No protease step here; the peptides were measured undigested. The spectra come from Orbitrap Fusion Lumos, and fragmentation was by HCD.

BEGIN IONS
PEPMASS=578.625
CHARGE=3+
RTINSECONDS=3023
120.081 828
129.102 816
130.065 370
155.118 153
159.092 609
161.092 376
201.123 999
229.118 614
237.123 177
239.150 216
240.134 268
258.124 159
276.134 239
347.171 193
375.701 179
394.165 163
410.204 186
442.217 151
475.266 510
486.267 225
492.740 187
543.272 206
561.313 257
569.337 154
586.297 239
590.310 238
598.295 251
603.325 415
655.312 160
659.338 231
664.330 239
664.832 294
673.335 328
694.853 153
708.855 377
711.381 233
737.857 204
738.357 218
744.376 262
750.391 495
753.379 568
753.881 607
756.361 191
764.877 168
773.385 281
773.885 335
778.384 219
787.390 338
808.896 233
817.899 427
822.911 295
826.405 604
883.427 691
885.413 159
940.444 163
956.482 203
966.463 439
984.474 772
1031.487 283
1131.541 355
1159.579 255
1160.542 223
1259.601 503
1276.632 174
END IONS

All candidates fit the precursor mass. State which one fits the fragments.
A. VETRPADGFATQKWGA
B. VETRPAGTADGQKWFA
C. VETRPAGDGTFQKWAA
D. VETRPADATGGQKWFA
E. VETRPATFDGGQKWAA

Best fit: C
Ion matches (b and y): 6 for A, 7 for B, 20 for C, 6 for D and 12 for E.

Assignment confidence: 99%
Ion assignments:
* 120.081 = imm F
* 159.092 = imm W
* 161.092 = y2
* 201.123 = a2
* 229.118 = b2
* 258.124 = internal WA
* 276.134 = internal FQ
* 347.171 = y3
* 375.701 = y6^2
* 442.217 = b9^2
* 475.266 = y4
* 486.267 = b4
* 492.740 = b10^2
* 586.297 = y5-NH3
* 590.310 = internal FQKW
* 603.325 = y5
* 711.381 = b7
* 744.376 = y14-H2O^2
* 750.391 = y6
* 753.379 = y14^2
* 753.881 = y14^2 isotope
* 778.384 = b14-H2O^2
* 787.390 = b14^2
* 808.896 = y15-H2O^2
* 817.899 = y15^2
* 822.911 = b15^2
* 826.405 = b8
* 883.427 = b9
* 956.482 = a10
* 966.463 = b10-H2O
* 984.474 = b10
* 1131.541 = b11
* 1259.601 = b12